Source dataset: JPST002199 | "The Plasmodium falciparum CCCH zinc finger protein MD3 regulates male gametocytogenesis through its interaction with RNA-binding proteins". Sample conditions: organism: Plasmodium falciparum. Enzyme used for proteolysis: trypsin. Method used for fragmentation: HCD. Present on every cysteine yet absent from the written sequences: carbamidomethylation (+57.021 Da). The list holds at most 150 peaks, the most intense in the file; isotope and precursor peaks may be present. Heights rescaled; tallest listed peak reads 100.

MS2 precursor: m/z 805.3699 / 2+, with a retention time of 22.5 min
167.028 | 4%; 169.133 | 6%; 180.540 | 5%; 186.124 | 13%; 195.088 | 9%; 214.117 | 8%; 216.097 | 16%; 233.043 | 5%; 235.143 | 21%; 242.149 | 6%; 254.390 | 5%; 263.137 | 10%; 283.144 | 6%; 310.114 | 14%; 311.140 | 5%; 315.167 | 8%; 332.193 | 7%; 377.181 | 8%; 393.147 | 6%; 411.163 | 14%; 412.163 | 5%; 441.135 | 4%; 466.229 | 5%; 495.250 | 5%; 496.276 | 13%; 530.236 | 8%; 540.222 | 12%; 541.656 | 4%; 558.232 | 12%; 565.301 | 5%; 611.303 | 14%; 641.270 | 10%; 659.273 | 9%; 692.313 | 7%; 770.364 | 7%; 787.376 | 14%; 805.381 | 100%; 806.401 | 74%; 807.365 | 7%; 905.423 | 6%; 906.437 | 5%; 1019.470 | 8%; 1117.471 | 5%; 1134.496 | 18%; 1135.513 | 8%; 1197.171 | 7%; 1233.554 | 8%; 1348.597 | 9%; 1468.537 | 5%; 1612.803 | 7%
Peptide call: YVNVDNVNTGNNMR
Confidence in the match: fairly high
PTMs: none | Chemical formula: C65H104N22O24S | Theoretical neutral mass: 1608.7315 Da | Error: -3.9 ppm | Explained intensity: 20% | Bond coverage: 6 of 13 | Observed mass: 1608.725 Da
Ion assignments: 235.143 a2, 1134.496 y10, 787.376 b7-NH3, 263.137 b2, 1019.470 b9, 377.181 b3, 1233.554 y11, 315.167 int. VNT, 692.313 y6, 905.423 y8, 1117.471 y10-NH3